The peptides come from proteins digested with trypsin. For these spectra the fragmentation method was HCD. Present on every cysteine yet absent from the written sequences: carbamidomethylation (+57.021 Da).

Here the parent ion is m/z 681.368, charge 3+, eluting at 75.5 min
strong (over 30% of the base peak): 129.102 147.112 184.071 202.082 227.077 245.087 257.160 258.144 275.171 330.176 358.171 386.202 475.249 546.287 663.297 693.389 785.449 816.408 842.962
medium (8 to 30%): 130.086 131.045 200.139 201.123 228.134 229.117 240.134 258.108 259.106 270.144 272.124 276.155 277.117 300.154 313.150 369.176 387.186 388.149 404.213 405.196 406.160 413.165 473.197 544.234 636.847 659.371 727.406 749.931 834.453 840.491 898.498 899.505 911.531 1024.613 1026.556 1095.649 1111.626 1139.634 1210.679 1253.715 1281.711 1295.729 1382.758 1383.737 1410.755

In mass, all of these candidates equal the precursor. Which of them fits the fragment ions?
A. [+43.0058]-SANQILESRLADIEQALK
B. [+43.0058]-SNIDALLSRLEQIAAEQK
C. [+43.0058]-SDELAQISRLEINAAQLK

It is B, [+43.0058]-SNIDALLSRLEQIAAEQK.

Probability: 99%
Ions assigned:
| m/z | ion |
|---|---|
| 147.11 | y1 |
| 275.17 | y2 |
| 404.21 | y3 |
| 475.25 | y4 |
| 546.29 | y5 |
| 659.37 | y6 |
| 636.85 | y11(2+) |
| 693.39 | y12(2+) |
| 749.93 | y13(2+) |
| 785.45 | y14(2+) |
| 842.96 | y15(2+) |
| 899.51 | y16(2+) |
| 131.05 | b1 |
| 245.09 | b2 |
| 358.17 | b3 |
| 473.20 | b4 |
| 544.23 | b5 |
| 129.10 | y1-18 |
| 130.09 | y1-17 |
| 257.16 | y2-18 |
| 258.14 | y2-17 |
| 386.20 | y3-18 |
| 387.19 | y3-17 |
| 834.45 | y15-17(2+) |
| 227.08 | b2-18 |
| 330.18 | a3 |
| 200.14 | internal NI-28 |
| 201.12 | internal LS |
| 228.13 | internal NI |
| 229.12 | internal ID |
| 258.11 | internal EQ |
| 272.12 | internal AAE |
| 300.15 | internal IDA |